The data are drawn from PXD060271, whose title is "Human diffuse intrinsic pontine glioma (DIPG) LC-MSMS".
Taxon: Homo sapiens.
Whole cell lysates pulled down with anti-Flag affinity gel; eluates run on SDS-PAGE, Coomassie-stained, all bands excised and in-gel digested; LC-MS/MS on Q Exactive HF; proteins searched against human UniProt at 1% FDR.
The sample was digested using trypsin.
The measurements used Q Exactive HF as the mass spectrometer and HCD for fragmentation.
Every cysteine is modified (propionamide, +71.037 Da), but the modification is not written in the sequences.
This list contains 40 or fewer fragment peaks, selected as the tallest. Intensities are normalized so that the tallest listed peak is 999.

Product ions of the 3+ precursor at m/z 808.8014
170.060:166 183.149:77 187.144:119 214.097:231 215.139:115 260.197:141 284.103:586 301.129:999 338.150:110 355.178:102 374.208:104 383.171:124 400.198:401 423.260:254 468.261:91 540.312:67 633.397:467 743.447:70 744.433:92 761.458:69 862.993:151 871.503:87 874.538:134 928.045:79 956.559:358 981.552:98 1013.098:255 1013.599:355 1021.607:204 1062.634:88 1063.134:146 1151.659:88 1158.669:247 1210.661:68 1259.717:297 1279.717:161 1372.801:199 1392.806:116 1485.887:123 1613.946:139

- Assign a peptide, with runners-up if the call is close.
  WNVLGLQGALLTHFLQPIYLK, probability 0.99

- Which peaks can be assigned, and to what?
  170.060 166 unknown
183.149 77 unknown
187.144 119 internal LT-CO
214.097 231 unknown
215.139 115 internal LT
260.197 141 y2
284.103 586 b2-NH3
301.129 999 b2
338.150 110 unknown
355.178 102 unknown
374.208 104 internal PIY
383.171 124 b3-NH3
400.198 401 b3
423.260 254 y3
468.261 91 unknown
540.312 67 unknown
633.397 467 y5
743.447 70 y12²⁺
744.433 92 y6-NH3
761.458 69 y6
862.993 151 y15-NH3²⁺
871.503 87 y15²⁺
874.538 134 y7
928.045 79 y16²⁺
956.559 358 y17²⁺
981.552 98 unknown
1013.098 255 y18²⁺
1013.599 355 y18²⁺ 13C
1021.607 204 y8
1062.634 88 y19²⁺
1063.134 146 y19²⁺ 13C
1151.659 88 unknown
1158.669 247 y9
1210.661 68 unknown
1259.717 297 y10
1279.717 161 unknown
1372.801 199 y11
1392.806 116 unknown
1485.887 123 y12
1613.946 139 y14

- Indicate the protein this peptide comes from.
  Double-stranded RNA-specific adenosine deaminase (ADAR, P55265), residues 1043 to 1063.

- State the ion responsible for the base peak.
  For m/z 301.129, the assignment is b2: the first 2 residues (WN), charge 1+.

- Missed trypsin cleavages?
  No site was missed.

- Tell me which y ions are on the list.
  y2, y3, y5, y6, y7, y8, y9, y10, y11, y12, y14, y15, y16, y17, y18 and y19.